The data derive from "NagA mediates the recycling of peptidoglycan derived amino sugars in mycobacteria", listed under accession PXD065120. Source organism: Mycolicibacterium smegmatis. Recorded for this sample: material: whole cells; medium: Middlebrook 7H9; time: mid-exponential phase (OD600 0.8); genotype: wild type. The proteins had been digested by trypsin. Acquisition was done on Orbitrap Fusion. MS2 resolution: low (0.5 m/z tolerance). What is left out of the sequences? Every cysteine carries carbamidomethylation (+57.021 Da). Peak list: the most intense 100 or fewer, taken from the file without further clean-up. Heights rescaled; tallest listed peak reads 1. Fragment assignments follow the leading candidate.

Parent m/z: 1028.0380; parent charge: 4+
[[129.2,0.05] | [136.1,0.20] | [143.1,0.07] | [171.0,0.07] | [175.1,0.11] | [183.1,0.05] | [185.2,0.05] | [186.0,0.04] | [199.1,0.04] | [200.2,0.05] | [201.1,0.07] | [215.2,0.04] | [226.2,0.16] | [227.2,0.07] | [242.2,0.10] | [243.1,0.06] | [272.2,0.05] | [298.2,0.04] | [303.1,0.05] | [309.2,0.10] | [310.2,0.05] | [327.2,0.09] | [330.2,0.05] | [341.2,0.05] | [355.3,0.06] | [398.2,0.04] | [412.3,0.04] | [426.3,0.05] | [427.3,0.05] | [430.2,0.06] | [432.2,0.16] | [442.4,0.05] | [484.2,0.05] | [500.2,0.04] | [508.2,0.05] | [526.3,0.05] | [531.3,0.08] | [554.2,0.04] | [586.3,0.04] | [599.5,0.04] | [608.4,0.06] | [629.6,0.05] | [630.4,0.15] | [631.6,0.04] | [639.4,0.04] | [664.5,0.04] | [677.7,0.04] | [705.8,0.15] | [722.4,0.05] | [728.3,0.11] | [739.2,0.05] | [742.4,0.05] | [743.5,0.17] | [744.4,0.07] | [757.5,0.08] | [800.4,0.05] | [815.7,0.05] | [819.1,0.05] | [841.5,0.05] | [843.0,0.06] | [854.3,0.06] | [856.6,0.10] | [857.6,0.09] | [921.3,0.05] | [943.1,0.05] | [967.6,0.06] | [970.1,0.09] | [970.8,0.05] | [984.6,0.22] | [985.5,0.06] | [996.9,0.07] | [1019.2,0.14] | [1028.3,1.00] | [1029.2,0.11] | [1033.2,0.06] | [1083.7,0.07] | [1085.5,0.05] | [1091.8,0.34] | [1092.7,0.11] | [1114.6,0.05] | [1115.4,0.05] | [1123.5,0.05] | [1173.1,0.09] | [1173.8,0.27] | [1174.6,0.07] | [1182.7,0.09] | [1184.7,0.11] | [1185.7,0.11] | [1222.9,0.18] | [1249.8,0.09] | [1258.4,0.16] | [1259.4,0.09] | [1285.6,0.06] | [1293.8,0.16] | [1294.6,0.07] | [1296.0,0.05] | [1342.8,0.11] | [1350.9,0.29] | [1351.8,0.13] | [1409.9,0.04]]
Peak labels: 175.1 y1 | 432.2 y4 | 531.3 y5 | 630.4 y6 | 743.5 y7 | 856.6 y8 | 984.6 y9 | 1083.7 y10 | 1184.7 y11 | 1409.9 y13 | 143.1 b2 2+ | 629.6 b10 2+ | 1091.8 b19 2+ | 728.3 b19 3+ | 1173.1 b20 2+ | 1222.9 b21 2+ | 1258.4 b22 2+ | 1293.8 b23 2+ | 1350.9 b24 2+ | 967.6 y9-NH3 | 136.1 Y immonium | 631.6 y6 13C | 744.4 y7 13C | 985.5 y9 13C
Putative peptide: KRYPELDLELITDHGNTADYVAANPQTVQLIVVGAER [99%]
Modified residues: none
Elemental formula: C181H290N50O59
Calculated mass: 4108.1229 Da
Mass error: -0.0 ppm
Explained intensity: 34%
Backbone bonds with an ion: 17 of 36
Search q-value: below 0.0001
From protein: Universal stress protein family protein (MSMEG_5245, A0R2V3)
Precursor neutral mass: 4108.123 Da
Stretches of unproven order: K1-R2, Y3-L10, I11-D19, P25-Q26, G34-E36